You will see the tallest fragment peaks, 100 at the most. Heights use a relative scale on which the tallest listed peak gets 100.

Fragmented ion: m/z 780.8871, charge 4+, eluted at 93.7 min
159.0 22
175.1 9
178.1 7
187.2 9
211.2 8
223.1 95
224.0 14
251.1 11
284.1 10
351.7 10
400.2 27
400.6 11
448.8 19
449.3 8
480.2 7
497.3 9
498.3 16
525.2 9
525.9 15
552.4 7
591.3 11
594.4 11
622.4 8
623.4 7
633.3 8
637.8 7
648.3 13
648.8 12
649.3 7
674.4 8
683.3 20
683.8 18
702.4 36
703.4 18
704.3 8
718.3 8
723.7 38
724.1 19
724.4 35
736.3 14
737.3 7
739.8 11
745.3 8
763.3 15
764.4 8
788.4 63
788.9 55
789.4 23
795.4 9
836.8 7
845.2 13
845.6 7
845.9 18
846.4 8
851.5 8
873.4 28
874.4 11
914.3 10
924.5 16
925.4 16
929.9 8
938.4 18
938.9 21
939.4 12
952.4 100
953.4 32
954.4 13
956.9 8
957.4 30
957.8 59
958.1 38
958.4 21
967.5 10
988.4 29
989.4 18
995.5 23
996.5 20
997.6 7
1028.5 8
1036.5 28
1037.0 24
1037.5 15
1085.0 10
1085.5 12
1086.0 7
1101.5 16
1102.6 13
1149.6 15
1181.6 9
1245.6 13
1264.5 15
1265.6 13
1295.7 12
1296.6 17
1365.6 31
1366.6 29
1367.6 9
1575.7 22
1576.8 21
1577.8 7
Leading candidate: SYPFRGPFPPVWNPITYLDHNNFWR
Posterior probability: 0.99
Other candidates: none found
Chemical formula: C152H202N38O35
Calculated monoisotopic mass: 3119.5195 Da
Error: -0.1 ppm
Bond coverage: 15 of 24
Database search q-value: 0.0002
Precursor neutral mass: 3119.519 Da
Interpreted peaks: 159.0 [imm W]; 175.1 [y1]; 223.1 [a2]; 251.1 [b2]; 622.4 [y4]; 633.3 [b5-H2O]; 683.3 [y10²⁺]; 718.3 [y5-H2O]; 723.7 [y17³⁺]; 736.3 [y5]; 737.3 [y5 isotope]; 739.8 [y11²⁺]; 788.4 [y12²⁺]; 845.6 [y13²⁺]; 873.4 [y6]; 874.4 [y6 isotope]; 938.9 [y14²⁺]; 952.4 [b8]; 953.4 [b8 isotope]; 957.8 [y23³⁺]; 988.4 [y7]; 989.4 [y7 isotope]; 1036.5 [y16²⁺]; 1085.5 [y17²⁺]; 1101.5 [y8]; 1102.6 [y8 isotope]; 1245.6 [b11]; 1264.5 [y9]; 1265.6 [y9 isotope]; 1365.6 [y10]; 1366.6 [y10 isotope]; 1575.7 [y12]; 1576.8 [y12 isotope]

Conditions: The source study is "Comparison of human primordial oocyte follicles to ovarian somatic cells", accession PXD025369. Origin (species): Homo sapiens. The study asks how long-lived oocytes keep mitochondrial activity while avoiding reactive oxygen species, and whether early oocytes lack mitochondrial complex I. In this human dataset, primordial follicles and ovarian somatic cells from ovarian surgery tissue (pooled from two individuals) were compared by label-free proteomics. Recorded for this sample: clinical group: ovarian surgery patients. Protein digestion was performed with trypsin. MS2 spectra: HCD, acquired on Orbitrap Eclipse. The fragment scans are low resolution (about ±0.5 m/z).